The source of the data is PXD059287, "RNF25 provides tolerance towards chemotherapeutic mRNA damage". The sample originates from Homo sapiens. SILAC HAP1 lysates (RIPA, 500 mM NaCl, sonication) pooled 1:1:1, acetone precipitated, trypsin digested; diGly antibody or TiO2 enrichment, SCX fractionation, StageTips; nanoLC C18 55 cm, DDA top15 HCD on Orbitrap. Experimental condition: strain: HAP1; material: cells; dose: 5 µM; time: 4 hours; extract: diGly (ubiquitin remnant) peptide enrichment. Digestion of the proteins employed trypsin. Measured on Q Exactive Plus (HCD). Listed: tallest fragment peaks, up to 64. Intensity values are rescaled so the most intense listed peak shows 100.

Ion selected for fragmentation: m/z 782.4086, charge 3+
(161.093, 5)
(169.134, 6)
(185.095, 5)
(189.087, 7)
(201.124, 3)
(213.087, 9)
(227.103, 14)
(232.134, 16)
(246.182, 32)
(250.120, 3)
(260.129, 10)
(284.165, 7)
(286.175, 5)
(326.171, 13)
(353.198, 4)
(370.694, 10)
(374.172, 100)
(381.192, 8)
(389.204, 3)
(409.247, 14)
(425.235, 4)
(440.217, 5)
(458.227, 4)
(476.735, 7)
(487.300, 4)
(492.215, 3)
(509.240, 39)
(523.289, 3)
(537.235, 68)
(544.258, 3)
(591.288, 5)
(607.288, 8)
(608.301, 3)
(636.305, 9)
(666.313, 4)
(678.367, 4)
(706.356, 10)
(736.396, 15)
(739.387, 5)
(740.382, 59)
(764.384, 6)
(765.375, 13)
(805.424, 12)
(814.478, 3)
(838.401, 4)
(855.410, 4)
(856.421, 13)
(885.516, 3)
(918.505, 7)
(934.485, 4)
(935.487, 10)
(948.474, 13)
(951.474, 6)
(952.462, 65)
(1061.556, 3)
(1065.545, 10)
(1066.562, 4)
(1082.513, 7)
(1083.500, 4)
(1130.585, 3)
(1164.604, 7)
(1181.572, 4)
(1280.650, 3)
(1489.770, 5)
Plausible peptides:
  TSLSSPPWPEVVLPDPVEETR(+10.01) (strong)
PTMs: a heavy SILAC label on R21
Elemental formula: C99[13C]6H163N21[15N]4O35
Mass error: +9.1 ppm
Backbone bonds with an ion: 12 of 20
From protein: Large ribosomal subunit protein bL21m (MRPL21, Q7Z2W9)
Location: 54-74
Species: Homo sapiens
Neutral mass: 2344.204 Da
Residues the ladder does not order: T1-S2, L3-S4, P6-W8, P9-E10, P16-V17, T20-R21
Interpreted peaks:
(161.093, 5) <a2>
(169.134, 6) <?>
(185.095, 5) <?>
(189.087, 7) <b2>
(201.124, 3) <?>
(213.087, 9) <?>
(227.103, 14) <?>
(232.134, 16) <?>
(246.182, 32) <?>
(250.120, 3) <?>
(260.129, 10) <?>
(284.165, 7) <b3-H2O>
(286.175, 5) <y2>
(326.171, 13) <int. PEV>
(353.198, 4) <?>
(370.694, 10) <y6^2>
(374.172, 100) <?>
(381.192, 8) <int. PPW>
(389.204, 3) <b4>
(409.247, 14) <?>
(425.235, 4) <?>
(440.217, 5) <?>
(458.227, 4) <b5-H2O>
(476.735, 7) <y8^2>
(487.300, 4) <?>
(492.215, 3) <?>
(509.240, 39) <?>
(523.289, 3) <?>
(537.235, 68) <?>
(544.258, 3) <y4>
(591.288, 5) <?>
(607.288, 8) <int. PPWPE>
(608.301, 3) <?>
(636.305, 9) <?>
(666.313, 4) <?>
(678.367, 4) <?>
(706.356, 10) <int. PPWPEV>
(736.396, 15) <y13-H2O^2>
(739.387, 5) <?>
(740.382, 59) <y6>
(764.384, 6) <?>
(765.375, 13) <?>
(805.424, 12) <?>
(814.478, 3) <?>
(838.401, 4) <b8-H2O>
(855.410, 4) <y7>
(856.421, 13) <b8>
(885.516, 3) <?>
(918.505, 7) <?>
(934.485, 4) <?>
(935.487, 10) <y16^2>
(948.474, 13) <?>
(951.474, 6) <?>
(952.462, 65) <y8>
(1061.556, 3) <?>
(1065.545, 10) <y9>
(1066.562, 4) <?>
(1082.513, 7) <b10>
(1083.500, 4) <?>
(1130.585, 3) <?>
(1164.604, 7) <y10>
(1181.572, 4) <b11>
(1280.650, 3) <b12>
(1489.770, 5) <y13>